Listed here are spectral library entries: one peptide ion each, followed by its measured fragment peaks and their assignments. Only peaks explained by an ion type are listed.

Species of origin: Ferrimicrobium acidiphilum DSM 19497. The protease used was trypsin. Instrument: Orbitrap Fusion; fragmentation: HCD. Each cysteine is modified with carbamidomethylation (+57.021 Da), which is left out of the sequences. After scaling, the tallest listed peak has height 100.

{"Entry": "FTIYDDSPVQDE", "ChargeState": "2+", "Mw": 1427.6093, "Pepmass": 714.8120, "m_z": [148.061, 231.114, 244.092, 249.123, 263.088, 325.188, 344.198, 373.137, 391.150, 587.272, 640.290, 824.351, 842.368], "h": [46, 31, 21, 28, 100, 37, 47, 90, 39, 40, 19, 59, 32], "assignment": ["y1", "b2-18", "internal QD", "b2", "y2", "internal PVQ", "b3-18", "y3-18", "y3", "y5", "b5", "b7-18", "b7"]}
Certainty: 99%

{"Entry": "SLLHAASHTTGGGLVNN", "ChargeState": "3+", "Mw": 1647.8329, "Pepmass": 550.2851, "m_z": [229.091, 230.076, 247.103, 285.153, 329.146, 451.260, 501.264, 522.306, 567.288, 586.795, 595.799, 643.335, 652.341, 692.869, 701.874, 758.898, 817.429, 918.486, 1190.584, 1303.671], "h": [4, 20, 21, 3, 3, 3, 5, 5, 5, 11, 100, 6, 69, 5, 19, 16, 4, 4, 7, 9], "assignment": ["y2-18", "y2-17", "y2", "internal GGGL", "y3-17", "b4", "b10-18^2+", "b5", "b12^2+", "b13-18^2+", "b13^2+", "b14-18^2+", "b14^2+", "b15-18^2+", "b15^2+", "b16^2+", "b8", "b9", "b13", "b14"]}
Certainty: 99%

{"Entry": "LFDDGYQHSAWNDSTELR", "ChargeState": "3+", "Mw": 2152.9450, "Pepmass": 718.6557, "m_z": [159.092, 175.119, 233.164, 261.159, 288.203, 605.324, 658.304, 713.323, 720.355, 803.867, 832.378, 834.395, 881.374, 889.888, 938.401, 938.898, 947.403, 947.904, 1020.473, 1020.939, 1091.515, 1134.487, 1178.539, 1315.598, 1316.608], "h": [4, 3, 33, 10, 4, 10, 6, 5, 10, 3, 16, 14, 5, 22, 7, 17, 77, 100, 11, 36, 9, 5, 16, 9, 11], "assignment": ["W immonium", "y1", "a2", "b2", "y2", "y5", "y11^2+", "y12-18^2+", "y6", "y13^2+", "y14^2+", "y7", "y15-17^2+", "y15^2+", "y16-18^2+", "y16-17^2+", "y16^2+", "y16^2+ M+1", "y8", "y17^2+", "y9", "b10", "y10", "y11", "y11 M+1"]}
Certainty: 99%

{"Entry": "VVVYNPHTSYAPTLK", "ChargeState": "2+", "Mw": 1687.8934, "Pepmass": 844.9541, "m_z": [199.144, 298.213, 458.301, 557.802, 614.823, 696.356, 745.887, 779.438, 836.453, 880.472, 1017.546, 1114.590, 1228.634, 1231.618, 1391.684, 1490.770], "h": [26, 16, 17, 20, 13, 12, 14, 16, 19, 26, 13, 100, 28, 13, 27, 14], "assignment": ["b2", "b3", "y4", "y10^2+", "y11^2+", "y12^2+", "y13^2+", "y7", "prec-17^2+", "y8", "y9", "y10", "y11", "b11", "y12", "y13"]}
Certainty: 99%